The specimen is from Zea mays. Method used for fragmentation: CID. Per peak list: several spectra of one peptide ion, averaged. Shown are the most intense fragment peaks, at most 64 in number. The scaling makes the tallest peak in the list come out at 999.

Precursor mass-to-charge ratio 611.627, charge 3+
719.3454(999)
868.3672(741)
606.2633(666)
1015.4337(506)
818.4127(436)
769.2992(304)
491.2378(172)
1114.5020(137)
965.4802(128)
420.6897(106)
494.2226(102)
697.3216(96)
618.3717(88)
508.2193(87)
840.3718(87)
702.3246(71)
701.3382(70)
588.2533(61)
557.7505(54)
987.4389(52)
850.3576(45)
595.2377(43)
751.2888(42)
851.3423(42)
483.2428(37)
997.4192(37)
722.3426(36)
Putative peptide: SSLNHDDVFVLDTENK
Est. probability: 90%
Also possible: none
Mods: none; Chemical formula: C78H121N21O30; Matched intensity: 91%; Order not shown by the fragments: S1-D7, T13-K16
Peak annotations: 719.3454: y6; 868.3672: b8; 606.2633: y5; 1015.4337: b9; 818.4127: y7; 769.2992: b7; 491.2378: y4; 1114.5020: b10; 965.4802: y8; 508.2193: b9^2; 840.3718: a8; 702.3246: y6-NH3; 701.3382: y6-H2O; 588.2533: y5-H2O; 557.7505: b10^2; 987.4389: a9; 850.3576: b8-H2O; 751.2888: b7-H2O; 851.3423: b8-NH3; 483.2428: y8^2; 997.4192: b9-H2O